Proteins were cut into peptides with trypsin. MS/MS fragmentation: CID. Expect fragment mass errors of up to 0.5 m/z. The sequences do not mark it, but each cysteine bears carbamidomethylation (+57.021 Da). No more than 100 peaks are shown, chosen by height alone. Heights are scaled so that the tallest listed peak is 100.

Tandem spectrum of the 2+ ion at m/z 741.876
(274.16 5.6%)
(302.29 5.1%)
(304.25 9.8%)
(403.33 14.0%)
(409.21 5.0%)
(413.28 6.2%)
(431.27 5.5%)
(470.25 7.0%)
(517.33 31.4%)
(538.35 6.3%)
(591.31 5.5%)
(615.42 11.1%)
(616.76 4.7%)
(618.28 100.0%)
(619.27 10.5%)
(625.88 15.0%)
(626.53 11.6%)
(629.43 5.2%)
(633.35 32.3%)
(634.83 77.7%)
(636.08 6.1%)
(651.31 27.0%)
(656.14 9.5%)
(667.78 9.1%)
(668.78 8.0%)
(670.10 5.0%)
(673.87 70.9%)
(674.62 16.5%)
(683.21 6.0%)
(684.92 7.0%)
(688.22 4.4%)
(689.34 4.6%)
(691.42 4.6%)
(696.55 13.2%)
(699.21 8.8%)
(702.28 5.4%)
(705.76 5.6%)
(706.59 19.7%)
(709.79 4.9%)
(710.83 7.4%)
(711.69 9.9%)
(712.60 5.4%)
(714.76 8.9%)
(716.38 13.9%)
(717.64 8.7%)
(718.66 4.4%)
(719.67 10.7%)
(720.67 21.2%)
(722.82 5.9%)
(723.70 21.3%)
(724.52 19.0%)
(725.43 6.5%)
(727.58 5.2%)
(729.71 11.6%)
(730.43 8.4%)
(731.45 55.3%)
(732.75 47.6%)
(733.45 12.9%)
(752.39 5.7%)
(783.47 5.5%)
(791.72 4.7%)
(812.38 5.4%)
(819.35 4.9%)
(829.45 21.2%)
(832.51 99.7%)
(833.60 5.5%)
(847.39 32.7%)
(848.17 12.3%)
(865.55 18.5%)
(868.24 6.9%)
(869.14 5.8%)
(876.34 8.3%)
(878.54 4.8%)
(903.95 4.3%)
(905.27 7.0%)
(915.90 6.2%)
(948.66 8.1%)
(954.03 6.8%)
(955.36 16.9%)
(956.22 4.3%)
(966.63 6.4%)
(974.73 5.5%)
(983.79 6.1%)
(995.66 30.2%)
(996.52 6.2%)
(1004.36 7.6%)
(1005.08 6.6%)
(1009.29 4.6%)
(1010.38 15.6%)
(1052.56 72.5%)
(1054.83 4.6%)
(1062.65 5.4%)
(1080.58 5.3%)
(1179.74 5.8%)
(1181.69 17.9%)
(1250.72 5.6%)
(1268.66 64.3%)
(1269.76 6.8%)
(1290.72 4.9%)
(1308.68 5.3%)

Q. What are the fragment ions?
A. [(618.28, "y5"), (832.51, "y7"), (634.83, "y11++"), (1052.56, "y9"), (1268.66, "y11"), (731.45, "y6"), (732.75, "precursor-H2O++"), (847.39, "b8-H2O"), (633.35, "b6-H2O"), (517.33, "y4"), (995.66, "y8"), (651.31, "b6"), (865.55, "b8"), (1181.69, "y10"), (625.88, "y11-H2O++"), (403.33, "y3"), (619.27, "y5 13C"), (304.25, "y2"), (470.25, "b5-H2O"), (1269.76, "y11 13C"), (966.63, "b9"), (996.52, "y8 13C"), (413.28, "b4-H2O"), (1179.74, "b11"), (752.39, "b7"), (274.16, "a3"), (1250.72, "y11-H2O"), (431.27, "b4"), (591.31, "y10++"), (833.60, "y7 13C"), (1062.65, "b10-H2O"), (1080.58, "b10"), (1308.68, "b12"), (302.29, "b3"), (1290.72, "b12-H2O"), (691.42, "y12++")]

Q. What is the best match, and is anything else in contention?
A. TLSEGYTITNVER
Estimated probability: 99%

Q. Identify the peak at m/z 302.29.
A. m/z 302.29 corresponds to b3, i.e. the first 3 residues (TLS), charge 1+.

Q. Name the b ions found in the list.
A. b3, b4, b6, b7, b8, b9, b10, b11 and b12.

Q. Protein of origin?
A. Formamidopyrimidine-DNA glycosylase (NWMN_1582, A0A0H3K8P5), residues 54 to 66.

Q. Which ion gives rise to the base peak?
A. The ion y5 gives the peak at m/z 618.28; it corresponds to the last 5 residues (TNVER), charge 1+.